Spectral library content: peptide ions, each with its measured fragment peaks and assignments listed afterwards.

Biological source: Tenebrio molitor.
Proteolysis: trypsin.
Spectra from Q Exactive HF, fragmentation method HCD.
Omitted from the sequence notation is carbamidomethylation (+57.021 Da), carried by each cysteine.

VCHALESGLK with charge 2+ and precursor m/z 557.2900
110.072;547 imm(H)
117.103;356
120.081;83
129.102;999 y1-H2O
130.086;338 y1-NH3
133.043;146 imm(C(cam))
136.076;195
143.118;106
147.113;504 y1
175.119;239
179.081;102
199.979;445
200.140;90
207.077;80
209.104;186 HA internal
224.103;70
232.112;155 a2
243.080;146
247.108;384
252.098;78
260.106;174 b2
260.198;98 y2
265.118;147
281.071;81
288.146;79
293.113;70
298.096;198 CH internal
306.156;137
322.187;122 HAL internal
363.133;120
369.134;98 CHA internal
397.169;256 b3
404.250;280 y4
413.254;121
427.741;771 y8++
429.729;150
442.717;135
451.231;460 HALE internal
458.232;74
468.202;139 b4
476.216;76
483.267;76
498.751;94 y9-H2O++
499.255;276
499.745;73
507.756;497 y9++
533.295;169 y5
548.798;75
549.246;114
581.288;78 b5
595.282;92
612.347;221
622.333;139
646.378;427 y6
666.322;222
708.371;101
710.331;80 b6
717.413;864 y7
825.499;125
829.385;173
854.479;628 y8
912.540;171
988.541;129
1014.497;87 y9
Probability correct: 0.99

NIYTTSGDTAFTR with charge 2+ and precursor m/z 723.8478
110.072;201
120.081;225 imm(F)
129.103;837
130.086;282
136.076;825 imm(Y)
141.103;81
143.118;935
147.113;515
155.118;91
175.120;197 y1
183.112;128
199.109;74
200.139;999 a2
204.136;77
228.134;398 b2
235.144;289
244.093;148
249.124;78
258.146;96
260.106;95
260.197;311
265.117;119
272.160;261
278.117;82
286.104;74
293.115;96
300.156;129
302.564;132
334.139;131
343.173;101
349.154;87
375.225;78
391.201;131 b3
415.183;80
421.176;97
439.222;76
458.296;170
464.175;151
471.234;153
472.214;102
497.084;89
543.247;95
556.325;102
584.317;213
595.320;281 y5
680.363;347
706.340;322
713.879;76
714.374;192
714.864;104
767.365;192 y7
792.399;195
827.431;76
854.399;263 y8
905.475;149
923.449;167
955.449;370 y9
971.453;76
1033.536;153
1056.497;419 y10
1100.487;99
1148.563;344
1219.561;572 y11
1277.604;135
Probability correct: 0.99

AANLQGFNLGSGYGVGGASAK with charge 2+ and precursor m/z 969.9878
120.081;164 imm(F)
129.102;250 y1-H2O
136.076;168 imm(Y)
143.082;169 b2
143.118;281
147.113;199 y1
175.119;148
177.102;113
200.139;193 y2-H2O
200.877;297
212.102;103
218.149;114 y2
228.134;204 NL internal
253.093;376
257.124;999 b3
299.171;137 ANL internal
305.181;214 y3
324.131;226
342.214;346 a4
370.209;321 b4
373.173;178
378.181;116
411.159;152
433.239;117 y5
481.241;149 b5-NH3
490.263;716 y6
506.233;134
536.237;120
543.255;144
558.299;786
604.277;390
646.355;449 y8
652.306;127
685.331;132 b7-NH3
764.308;242
776.388;114 y17-H2O++
786.374;147
789.377;105
809.413;131 y9
866.440;290 y10
867.433;153
877.382;164
895.423;123
947.465;109
953.470;266 y11
960.472;112
961.470;202 p-NH3++
973.475;163
1010.491;906 y12
1046.483;178
1123.569;341 y13
1172.583;117
1173.596;190
1220.544;114
1237.614;394 y14
1257.586;464
1274.634;125
1286.663;107
1384.678;127 y15
1414.715;116
1424.678;105 y16-NH3
1441.710;571 y16
1552.725;150 y17-NH3
1569.746;113 y17
Probability correct: 0.99

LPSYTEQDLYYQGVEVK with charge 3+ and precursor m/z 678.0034
110.071;49
119.049;54
120.081;478
129.102;244 y1-H2O
130.086;84 y1-NH3
136.076;999 imm(Y)
147.113;166 y1
157.097;53 GV internal
159.092;52
165.102;122
169.134;117
173.129;127
175.119;84
181.097;51
193.097;76
197.129;81
201.123;122 DL-CO internal
204.134;67
228.134;73
229.118;70 DL internal
233.165;158
246.181;107 y2
259.107;61
261.160;90
276.132;103
277.120;55
286.138;76 GVE internal
292.128;67 YQ internal
294.155;216
299.139;63
305.182;63
325.187;87
357.215;80 y3-H2O
375.224;56 y3
407.241;119
531.315;242 y5
578.246;55 PSYTE internal
614.353;65
628.853;56
642.349;122 y6-NH3
652.339;62
659.376;119 y6
691.331;71 b6
703.402;52
765.425;94
786.411;241
791.442;47
804.449;140
822.441;301 y7
850.468;47
880.455;94
901.439;83
903.518;104
930.431;91
934.415;330 b8
949.542;59
985.498;159 y8
993.536;53
1029.522;102
1031.572;108
1047.502;69 b9
1062.622;88
1080.569;287 y9-H2O
1142.615;51
Probability correct: 0.98

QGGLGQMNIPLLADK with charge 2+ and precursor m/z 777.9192
120.081;90
129.102;432 y1-H2O
130.086;118 y1-NH3
136.076;144
143.118;63
147.113;202 y1
169.061;61 b2-NH3
175.119;55
183.149;72 IP-CO internal
186.087;239 b2
211.144;135 IP internal
225.098;51 b3-H2O
226.082;60 b3-NH3
226.119;119
228.134;54 NI internal
235.120;77
243.109;209 b3
244.132;52 y2-H2O
253.130;127
262.140;241 y2
270.145;49
270.181;85
272.124;116
272.173;81
310.187;70
311.171;262
324.229;113 IPL internal
328.199;73 a4
333.177;336 y3
338.182;69 b4-H2O
339.166;160 b4-NH3
356.192;49 b4
368.192;59
381.176;60
395.266;85 PLLA internal
396.187;216 b5-NH3
405.108;54
413.214;106 b5
446.262;242 y4
510.292;186 PLLAD internal
523.264;49 b6-H2O
524.248;160 b6-NH3
544.256;71
545.270;53
559.346;54 y5
638.387;57 y6-H2O
655.288;82 b7-NH3
656.399;999 y6
674.317;54
768.344;88 b8-H2O
768.914;113 p-H2O++
769.467;84
773.385;70
791.424;78
881.429;105 b9-H2O
882.417;143 b9-NH3
883.548;138
891.504;48
991.542;47
992.542;67
1014.568;191 y9
1091.569;64 b11-H2O
1155.601;51
1199.649;159 y11
Probability correct: 0.99